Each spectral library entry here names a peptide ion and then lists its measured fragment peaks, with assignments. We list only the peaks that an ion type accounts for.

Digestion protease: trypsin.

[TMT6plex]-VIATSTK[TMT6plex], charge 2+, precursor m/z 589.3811
230.170=1.00 tag ion, 849.524=0.18 y6, 736.439=0.14 y5, 329.238=0.11 b1, 665.401=0.09 y4,
301.243=0.09 a1, 442.321=0.08 b2, 564.354=0.06 y3, 513.359=0.06 b3, 614.406=0.05 b4,
376.274=0.04 y1, 477.321=0.03 y2, 701.438=0.03 b5, 580.376=0.03 p-H2O 2+, 802.488=0.02 b6,
414.327=0.02 a2
Match confidence: very strong, 99%

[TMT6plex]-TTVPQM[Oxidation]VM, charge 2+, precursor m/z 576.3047
531.332=1.00 b3, 756.444=0.30 b5, 432.265=0.23 b2, 150.058=0.21 y1, 544.305=0.15 p-CH4SO 2+,
903.483=0.13 b6, 839.488=0.11 b6-CH4SO, 373.152=0.10 int. PQM[Oxidation], 503.339=0.08 a3, 524.224=0.06 y4
Match confidence: very strong, 99%

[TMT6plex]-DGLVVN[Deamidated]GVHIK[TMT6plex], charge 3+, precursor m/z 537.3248
110.070=1.00 immonium H, 614.368=0.31 b4, 489.358=0.31 y2, 515.301=0.30 b3, 626.417=0.20 y3,
376.274=0.18 y1, 713.439=0.17 b5, 885.487=0.14 b7, 956.558=0.13 a8, 828.464=0.12 b6,
487.304=0.11 a3, 586.376=0.09 a4, 313.712=0.08 y3 2+, 897.536=0.07 y6, 345.195=0.07 b1,
984.560=0.06 b8, 230.170=0.05 tag ion, 359.251=0.05 y1-NH3, 725.484=0.05 y4, 402.214=0.04 b2,
391.762=0.03 y5 2+, 215.103=0.03 int. VN[Deamidated], 782.499=0.03 y5, 363.249=0.03 y4 2+
Match confidence: very strong, 99%